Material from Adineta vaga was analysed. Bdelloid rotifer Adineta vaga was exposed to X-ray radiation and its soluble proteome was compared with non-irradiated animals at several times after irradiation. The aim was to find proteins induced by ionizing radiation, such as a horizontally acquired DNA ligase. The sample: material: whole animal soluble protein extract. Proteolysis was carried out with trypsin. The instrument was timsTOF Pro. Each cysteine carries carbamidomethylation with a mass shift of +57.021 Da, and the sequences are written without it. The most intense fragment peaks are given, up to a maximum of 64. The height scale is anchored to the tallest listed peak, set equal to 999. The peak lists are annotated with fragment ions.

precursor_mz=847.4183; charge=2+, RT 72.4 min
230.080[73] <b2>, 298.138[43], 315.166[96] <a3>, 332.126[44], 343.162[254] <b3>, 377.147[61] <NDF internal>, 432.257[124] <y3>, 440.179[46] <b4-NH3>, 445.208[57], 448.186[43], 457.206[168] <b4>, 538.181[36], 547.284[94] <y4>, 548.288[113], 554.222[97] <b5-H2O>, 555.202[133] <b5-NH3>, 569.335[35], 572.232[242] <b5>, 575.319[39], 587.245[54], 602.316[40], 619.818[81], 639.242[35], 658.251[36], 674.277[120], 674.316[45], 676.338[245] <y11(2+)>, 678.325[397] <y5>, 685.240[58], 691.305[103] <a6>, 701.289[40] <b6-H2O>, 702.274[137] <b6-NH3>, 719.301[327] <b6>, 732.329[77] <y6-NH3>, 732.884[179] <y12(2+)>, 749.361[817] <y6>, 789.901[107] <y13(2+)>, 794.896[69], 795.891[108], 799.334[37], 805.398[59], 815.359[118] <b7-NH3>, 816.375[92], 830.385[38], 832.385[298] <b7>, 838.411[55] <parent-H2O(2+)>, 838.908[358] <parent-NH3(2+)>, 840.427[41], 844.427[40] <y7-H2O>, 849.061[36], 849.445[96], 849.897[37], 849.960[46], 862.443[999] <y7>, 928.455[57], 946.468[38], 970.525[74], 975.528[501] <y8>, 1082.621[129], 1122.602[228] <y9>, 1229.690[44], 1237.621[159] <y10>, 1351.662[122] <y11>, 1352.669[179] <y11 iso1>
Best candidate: DNINDFILAMDKER (0.99)
Theoretical neutral mass: 1692.8141 Da; Mass error: +4.7 ppm; Intensity explained: 79%; Backbone bonds with an ion: 11 of 13; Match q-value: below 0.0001; Observed mass: 1692.822 Da